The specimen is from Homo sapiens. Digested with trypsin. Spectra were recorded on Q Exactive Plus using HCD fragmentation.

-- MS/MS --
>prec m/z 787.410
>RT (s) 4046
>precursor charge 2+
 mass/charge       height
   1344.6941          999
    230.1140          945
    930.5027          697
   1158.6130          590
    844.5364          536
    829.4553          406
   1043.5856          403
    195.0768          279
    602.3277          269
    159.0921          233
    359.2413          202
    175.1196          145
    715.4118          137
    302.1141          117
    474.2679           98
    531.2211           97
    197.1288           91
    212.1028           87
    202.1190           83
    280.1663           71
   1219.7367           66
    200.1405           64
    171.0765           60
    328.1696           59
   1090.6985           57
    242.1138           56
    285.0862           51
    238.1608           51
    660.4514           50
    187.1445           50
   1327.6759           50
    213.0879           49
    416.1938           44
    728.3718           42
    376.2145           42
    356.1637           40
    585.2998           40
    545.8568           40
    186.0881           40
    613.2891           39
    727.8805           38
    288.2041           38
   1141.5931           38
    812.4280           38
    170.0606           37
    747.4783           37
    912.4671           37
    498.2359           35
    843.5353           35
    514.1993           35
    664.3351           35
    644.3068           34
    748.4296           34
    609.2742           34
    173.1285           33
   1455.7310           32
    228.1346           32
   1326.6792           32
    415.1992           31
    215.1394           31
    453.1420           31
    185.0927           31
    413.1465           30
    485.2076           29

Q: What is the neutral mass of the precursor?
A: With 1.00728 as the proton mass, (m/z − 1.00728) × 2 = 1572.805 Da.

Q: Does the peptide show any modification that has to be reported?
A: Nope.

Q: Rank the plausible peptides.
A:
1) TQWDLTNIQDAIR	90%

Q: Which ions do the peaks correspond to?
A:
mz,ion
159.0921,W immonium
175.1196,y1
187.1445,int(LT-CO)
197.1288,int(LT-H2O)
200.1405,int(NI-CO)
202.1190,a2
212.1028,b2-H2O
213.0879,b2-NH3
215.1394,int(LT)
228.1346,int(NI)
230.1140,b2
288.2041,y2
302.1141,int(WD)
359.2413,y3
415.1992,int(WDL)
416.1938,b3
474.2679,y4
514.1993,b4-NH3
531.2211,b4
585.2998,y5-NH3
602.3277,y5
644.3068,b5
664.3351,y11-NH3^2
715.4118,y6
727.8805,y12-H2O^2
728.3718,y12-NH3^2
812.4280,y7-NH3
829.4553,y7
930.5027,y8
1043.5856,y9
1141.5931,y10-NH3
1158.6130,y10
1326.6792,y11-H2O
1327.6759,y11-NH3
1344.6941,y11
1455.7310,y12-NH3

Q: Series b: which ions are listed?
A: b2, b3, b4 and b5.

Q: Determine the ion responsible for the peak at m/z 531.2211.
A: m/z 531.2211 corresponds to b4, i.e. the first 4 residues (TQWD), charge 1+.

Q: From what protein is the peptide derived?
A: Pseudouridylate synthase TRUB2, mitochondrial (TRUB2, O95900), residues 272 to 284.

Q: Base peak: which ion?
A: m/z 1344.6941 = y11; the last 11 residues (WDLTNIQDAIR), charge 1+.